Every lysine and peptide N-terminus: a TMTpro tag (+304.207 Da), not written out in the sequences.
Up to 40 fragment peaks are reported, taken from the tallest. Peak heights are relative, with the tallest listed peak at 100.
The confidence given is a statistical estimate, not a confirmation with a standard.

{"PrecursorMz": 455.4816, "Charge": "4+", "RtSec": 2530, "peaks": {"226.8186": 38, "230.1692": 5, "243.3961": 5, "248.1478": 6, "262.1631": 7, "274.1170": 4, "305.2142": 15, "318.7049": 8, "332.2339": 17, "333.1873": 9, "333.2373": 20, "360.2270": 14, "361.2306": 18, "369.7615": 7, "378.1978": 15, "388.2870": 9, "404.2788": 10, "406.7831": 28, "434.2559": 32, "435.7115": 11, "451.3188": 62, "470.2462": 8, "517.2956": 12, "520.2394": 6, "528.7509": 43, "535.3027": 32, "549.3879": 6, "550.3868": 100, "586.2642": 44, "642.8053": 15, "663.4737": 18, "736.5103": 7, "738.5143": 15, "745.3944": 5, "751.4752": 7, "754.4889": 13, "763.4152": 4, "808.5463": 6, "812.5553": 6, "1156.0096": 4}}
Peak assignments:
305.2142  intact tag
333.1873  y3
378.1978  y6(2+)
434.2559  b1
435.7115  y7(2+)
470.2462  y4
517.2956  b2-H2O
520.2394  y8-NH3(2+)
528.7509  y8(2+)
535.3027  b2
586.2642  y9(2+)
642.8053  y10(2+)
763.4152  b4
Possible identities:
1. ETLDWDREHGTR | 0.99
Mods: only the fixed ones | Molecular formula: C71[13C]7H120N22[15N]2O26 | Cleavages seen: 8 of 11 | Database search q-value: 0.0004 | Source protein: Type 2 DNA topoisomerase 6 subunit B (top6B, Q6MJB6) | Protein positions: 161-172 | Species: Bdellovibrio bacteriovorus | Order not shown by the fragments: R7-E8, G10-R12

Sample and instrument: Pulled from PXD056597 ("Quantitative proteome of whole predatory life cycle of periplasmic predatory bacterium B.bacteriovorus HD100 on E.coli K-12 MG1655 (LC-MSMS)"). Taxonomy: Bdellovibrio bacteriovorus HD100. Sample details: strain: HD100 and K-12 MG1655; material: cell pellet; genotype: wild type; medium: Ca/HEPES buffer. The proteins had been digested by trypsin. Instrument = Orbitrap Fusion Lumos.